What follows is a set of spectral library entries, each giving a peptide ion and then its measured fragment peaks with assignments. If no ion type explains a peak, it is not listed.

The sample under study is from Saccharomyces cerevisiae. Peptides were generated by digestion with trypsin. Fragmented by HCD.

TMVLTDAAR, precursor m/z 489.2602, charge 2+
104.053 4 immonium M
112.088 1 immonium R-NH3
175.120 16 y1
185.165 11 int. VL-CO
187.144 2 int. LT-CO
203.122 6 int. MV-CO
205.101 92 a2
213.161 7 int. VL
215.140 2 int. LT
229.130 3 y2-NH3
231.118 3 int. MV
233.096 66 b2
246.158 1 y2
258.109 1 int. DAA
288.121 3 int. TDA
300.168 1 y3-NH3
314.675 2 y6-H2O^2
317.195 30 y3
330.168 2 int. LTD
332.165 10 b3
359.157 1 int. TDAA
415.198 2 y4-NH3
432.221 11 y4
515.262 1 y5-H2O
533.270 49 y5
628.347 3 y6-H2O
629.334 2 y6-NH3
646.354 82 y6
727.409 4 y7-H2O
745.423 100 y7
876.471 4 y8
Probability correct: 99%

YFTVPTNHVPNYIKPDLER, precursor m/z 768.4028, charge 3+
102.055 31 immonium E
110.072 16 immonium H
120.081 37 immonium F
136.076 100 immonium Y
175.119 26 y1
283.145 73 a2
311.140 46 b2
375.167 13 int. PNY
394.176 46 b3-H2O
412.186 34 b3
417.249 19 y3
450.212 46 int. PTNH
493.252 7 b4-H2O
549.279 53 int. PTNHV
622.834 7 y10^2
629.325 44 y5
708.344 10 b12-H2O^2
757.427 13 y6
886.474 7 b15^2
888.452 27 y15-NH3^2
1147.604 9 y9
1244.666 63 y10
1343.738 8 y11
Probability correct: 99%

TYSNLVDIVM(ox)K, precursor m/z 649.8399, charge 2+
129.103 13 y1-H2O
130.087 5 y1-NH3
136.076 29 immonium Y
147.114 12 y1
201.125 3 int. DI-CO
202.084 8 int. SN
229.119 3 int. DI
237.124 100 a2
265.120 15 b2
276.137 6 y2-H2O
294.150 14 y2
315.168 7 int. SNL
328.191 5 int. LVD
329.223 4 y3-CH4SO
334.140 3 b3-H2O
393.219 12 y3
506.308 7 y4
557.336 9 y5-CH4SO
621.330 15 y5
656.403 12 y6-CH4SO
720.400 16 y6
769.483 5 y7-CH4SO
970.563 16 y9-CH4SO
1034.548 13 y9
Probability correct: 99%

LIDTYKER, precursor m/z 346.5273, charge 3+
136.077 54 immonium Y
175.120 47 y1
199.181 45 a2
298.167 19 y4^2
304.162 33 y2
348.690 42 y5^2
406.201 80 y6^2
432.258 64 y3
462.748 46 y7^2
595.323 83 y4
696.374 79 y5
811.397 100 y6
Probability correct: 99%